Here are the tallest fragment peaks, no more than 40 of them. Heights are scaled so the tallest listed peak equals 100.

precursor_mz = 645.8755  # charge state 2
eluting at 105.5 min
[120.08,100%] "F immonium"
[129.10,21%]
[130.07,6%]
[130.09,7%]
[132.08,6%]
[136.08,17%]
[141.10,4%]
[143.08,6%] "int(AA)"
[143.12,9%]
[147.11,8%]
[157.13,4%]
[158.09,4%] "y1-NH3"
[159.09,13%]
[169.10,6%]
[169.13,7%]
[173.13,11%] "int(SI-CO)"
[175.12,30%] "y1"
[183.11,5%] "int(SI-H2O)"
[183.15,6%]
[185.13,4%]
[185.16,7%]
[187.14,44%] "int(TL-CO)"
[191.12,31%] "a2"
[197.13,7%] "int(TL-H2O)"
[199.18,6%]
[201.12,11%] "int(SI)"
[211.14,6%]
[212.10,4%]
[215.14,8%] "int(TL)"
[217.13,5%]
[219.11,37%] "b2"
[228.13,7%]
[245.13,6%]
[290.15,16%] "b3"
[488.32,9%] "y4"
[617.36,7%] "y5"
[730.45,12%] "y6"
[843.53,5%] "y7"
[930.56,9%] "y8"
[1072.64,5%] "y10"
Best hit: FAAASILETLVR - confident
Molecular formula: C59H99N15O17 | Matched intensity: 69% | Backbone bonds with an ion: 8 of 11 | Order not shown by the fragments: F1-A2, T9-V11

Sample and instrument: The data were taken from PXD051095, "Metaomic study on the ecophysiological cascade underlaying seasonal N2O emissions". Conditions of this sample: organism: wastewater treatment plant microbial community; extract: total protein, tryptic peptides. The proteins underwent trypsin digestion. Note that the data were acquired on Q Exactive Plus with HCD fragmentation.